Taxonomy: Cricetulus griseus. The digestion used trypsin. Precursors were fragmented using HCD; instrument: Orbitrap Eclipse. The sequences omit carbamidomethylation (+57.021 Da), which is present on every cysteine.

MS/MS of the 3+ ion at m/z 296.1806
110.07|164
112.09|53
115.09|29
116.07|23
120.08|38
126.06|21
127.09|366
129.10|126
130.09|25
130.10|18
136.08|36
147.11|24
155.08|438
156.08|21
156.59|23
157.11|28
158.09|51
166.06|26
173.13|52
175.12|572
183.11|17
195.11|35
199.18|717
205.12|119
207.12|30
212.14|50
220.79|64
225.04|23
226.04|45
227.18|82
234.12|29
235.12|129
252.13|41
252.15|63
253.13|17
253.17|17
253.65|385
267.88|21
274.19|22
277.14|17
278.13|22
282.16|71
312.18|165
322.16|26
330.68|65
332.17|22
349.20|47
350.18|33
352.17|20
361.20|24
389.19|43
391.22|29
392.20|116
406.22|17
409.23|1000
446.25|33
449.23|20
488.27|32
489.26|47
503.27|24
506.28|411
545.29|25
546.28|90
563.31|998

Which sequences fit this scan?
LLPGPPHR
Posterior probability: 99%

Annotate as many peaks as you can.
409.23,y3
563.31,y5
199.18,a2
175.12,y1
155.08,internal PG
506.28,y4
253.65,y4++
127.09,internal PG-CO
312.18,y2
110.07,immonium H
235.12,internal PH
205.12,y3++
392.20,y3-NH3
546.28,y5-NH3
227.18,b2
282.16,y5++
330.68,y6++
220.79,y6+++
112.09,immonium R-NH3
158.09,y1-NH3
489.26,y4-NH3
389.19,internal GPPH
252.13,internal PGP
195.11,internal PP
488.27,y4-H2O
207.12,internal PH-CO
391.22,y3-H2O
157.11,y1-H2O
156.59,y2++
332.17,internal PPH